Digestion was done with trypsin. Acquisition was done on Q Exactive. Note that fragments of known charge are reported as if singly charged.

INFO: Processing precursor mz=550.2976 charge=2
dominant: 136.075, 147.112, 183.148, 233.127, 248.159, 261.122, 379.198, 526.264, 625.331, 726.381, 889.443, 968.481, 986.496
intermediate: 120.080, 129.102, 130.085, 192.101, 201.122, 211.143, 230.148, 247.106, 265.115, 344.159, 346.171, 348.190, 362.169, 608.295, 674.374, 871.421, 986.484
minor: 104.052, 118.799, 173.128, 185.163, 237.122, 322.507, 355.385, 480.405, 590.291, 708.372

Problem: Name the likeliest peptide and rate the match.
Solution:
  LPYTVFMTK: 99%

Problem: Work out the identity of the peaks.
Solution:
104.05: immonium M
120.08: immonium F
129.10: y1-H2O
130.09: y1-NH3
136.08: immonium Y
147.11: y1
173.13: int. TV-CO
183.15: a2
201.12: int. TV
211.14: b2
230.15: y2-H2O
233.13: int. PY-CO
237.12: int. YT-CO
247.11: int. YT-H2O
248.16: y2
261.12: int. PY
265.12: int. YT
348.19: int. TVF
362.17: y3-NH3
379.20: y3
526.26: y4
625.33: y5
708.37: y6-H2O
726.38: y6
889.44: y7
968.48: y8-H2O
986.50: y8

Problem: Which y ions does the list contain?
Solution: y1, y2, y3, y4, y5, y6, y7 and y8.